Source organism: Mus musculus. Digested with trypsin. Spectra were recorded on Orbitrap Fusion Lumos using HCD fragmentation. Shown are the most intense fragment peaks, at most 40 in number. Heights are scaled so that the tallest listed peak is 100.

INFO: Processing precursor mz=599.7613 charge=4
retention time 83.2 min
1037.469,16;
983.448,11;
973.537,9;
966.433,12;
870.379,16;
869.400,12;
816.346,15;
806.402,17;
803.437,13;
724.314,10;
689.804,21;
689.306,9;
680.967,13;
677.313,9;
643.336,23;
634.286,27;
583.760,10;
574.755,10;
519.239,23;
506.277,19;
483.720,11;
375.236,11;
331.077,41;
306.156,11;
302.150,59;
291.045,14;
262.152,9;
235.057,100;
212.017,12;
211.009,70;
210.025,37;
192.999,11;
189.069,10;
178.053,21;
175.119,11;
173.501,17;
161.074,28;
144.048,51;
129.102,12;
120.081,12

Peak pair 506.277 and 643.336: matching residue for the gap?
Difference 137.059, in line with histidine (H) (residue mass 137.059).

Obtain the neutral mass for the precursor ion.
2395.016 Da, i.e. (m/z − 1.00728) × 4.

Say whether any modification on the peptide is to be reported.
Yes, the peptide has carbamidomethylation on C15.

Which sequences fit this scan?
  GMPAHFSDSAQTEAC[Carbamidomethyl]YHMLSR, 99%

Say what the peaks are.
imm F = 120.081 | a2 = 161.074 | y1 = 175.119 | b2 = 189.069 | y2 = 262.152 | internal PAH = 306.156 | y3 = 375.236 | y7 2+ = 483.720 | y4 = 506.277 | y8 2+ = 519.239 | y9-H2O 2+ = 574.755 | y9 2+ = 583.760 | y10 2+ = 634.286 | y5 = 643.336 | y11-H2O 2+ = 689.306 | y11-NH3 2+ = 689.804 | y6 = 806.402 | y7 = 966.433 | y8 = 1037.469